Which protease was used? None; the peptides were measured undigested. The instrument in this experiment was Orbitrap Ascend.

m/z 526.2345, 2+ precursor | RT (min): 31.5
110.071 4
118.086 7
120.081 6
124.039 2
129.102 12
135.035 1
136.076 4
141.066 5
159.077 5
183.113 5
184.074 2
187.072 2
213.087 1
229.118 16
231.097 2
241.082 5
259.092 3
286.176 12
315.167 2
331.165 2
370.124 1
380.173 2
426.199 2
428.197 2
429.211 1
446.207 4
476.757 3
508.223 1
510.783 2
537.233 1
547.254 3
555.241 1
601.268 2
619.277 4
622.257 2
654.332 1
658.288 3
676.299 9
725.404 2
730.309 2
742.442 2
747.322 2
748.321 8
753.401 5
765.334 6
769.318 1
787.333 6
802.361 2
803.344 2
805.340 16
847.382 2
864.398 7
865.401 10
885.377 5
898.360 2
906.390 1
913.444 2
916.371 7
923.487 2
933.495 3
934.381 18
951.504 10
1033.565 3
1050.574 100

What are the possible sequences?
GEKMTEEEV (firm)

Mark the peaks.
118.09	y1
159.08	a2
187.07	b2
229.12	y2-H2O
315.17	b3
428.20	b4-H2O
446.21	b4
547.25	b5
658.29	b6-H2O
676.30	b6
787.33	b7-H2O
805.34	b7
847.38	y7-H2O
865.40	y7
906.39	a8
916.37	b8-H2O
934.38	b8

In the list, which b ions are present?
b2, b3, b4, b5, b6, b7 and b8.

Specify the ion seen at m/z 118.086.
The annotation at m/z 118.086 is y1, which stands for the last residue (V), charge 1+.

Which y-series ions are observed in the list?
y1 and y7.

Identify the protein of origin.
Myosin light chain 6B (MYL6B, P14649), residues 174 to 182 (shared; other genes: 1).